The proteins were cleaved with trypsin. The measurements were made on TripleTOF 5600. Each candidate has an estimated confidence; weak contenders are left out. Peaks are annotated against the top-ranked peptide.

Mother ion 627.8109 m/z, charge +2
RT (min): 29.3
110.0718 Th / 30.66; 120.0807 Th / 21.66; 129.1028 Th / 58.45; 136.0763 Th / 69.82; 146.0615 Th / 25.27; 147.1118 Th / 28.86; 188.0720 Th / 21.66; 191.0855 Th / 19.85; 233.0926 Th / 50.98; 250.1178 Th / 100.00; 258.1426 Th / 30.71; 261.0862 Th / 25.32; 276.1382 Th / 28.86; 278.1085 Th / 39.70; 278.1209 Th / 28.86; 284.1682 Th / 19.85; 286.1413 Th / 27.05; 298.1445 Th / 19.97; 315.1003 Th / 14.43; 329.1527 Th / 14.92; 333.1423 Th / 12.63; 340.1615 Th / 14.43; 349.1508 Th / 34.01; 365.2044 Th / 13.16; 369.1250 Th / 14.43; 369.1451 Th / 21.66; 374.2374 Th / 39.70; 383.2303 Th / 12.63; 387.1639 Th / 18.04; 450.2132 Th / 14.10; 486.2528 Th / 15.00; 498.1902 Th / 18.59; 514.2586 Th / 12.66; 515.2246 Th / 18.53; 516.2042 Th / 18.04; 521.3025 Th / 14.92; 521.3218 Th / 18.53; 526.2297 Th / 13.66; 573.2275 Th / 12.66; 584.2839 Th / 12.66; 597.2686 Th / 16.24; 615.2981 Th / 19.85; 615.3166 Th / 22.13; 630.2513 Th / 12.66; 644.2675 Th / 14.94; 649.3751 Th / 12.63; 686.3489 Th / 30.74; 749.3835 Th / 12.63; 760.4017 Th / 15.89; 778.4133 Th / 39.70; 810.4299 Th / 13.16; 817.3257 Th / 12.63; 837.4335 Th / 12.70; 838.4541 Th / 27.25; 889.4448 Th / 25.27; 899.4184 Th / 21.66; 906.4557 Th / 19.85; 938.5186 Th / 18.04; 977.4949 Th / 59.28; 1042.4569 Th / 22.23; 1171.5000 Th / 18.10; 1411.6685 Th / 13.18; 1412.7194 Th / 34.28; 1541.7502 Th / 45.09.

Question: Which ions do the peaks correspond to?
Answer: [(147.11, "y1"), (374.24, "y4"), (521.30, "y5"), (649.38, "y6"), (778.41, "y7"), (906.46, "y8"), (977.49, "y9"), (278.11, "b2"), (349.15, "b3"), (129.10, "y1-H2O"), (760.40, "y7-H2O"), (889.44, "y8-NH3"), (261.09, "b2-NH3"), (250.12, "a2"), (120.08, "Imm-F"), (136.08, "Imm-Y")]

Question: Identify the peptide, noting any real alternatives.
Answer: NYAQEQFGAVK
Est. probability: 0.99

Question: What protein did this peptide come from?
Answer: Protein ABHD14A (Abhd14a, E9PW22), residues 190 to 200.

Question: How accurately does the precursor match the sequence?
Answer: By calculation the m/z is 627.8093, which means an error of +2.5 ppm.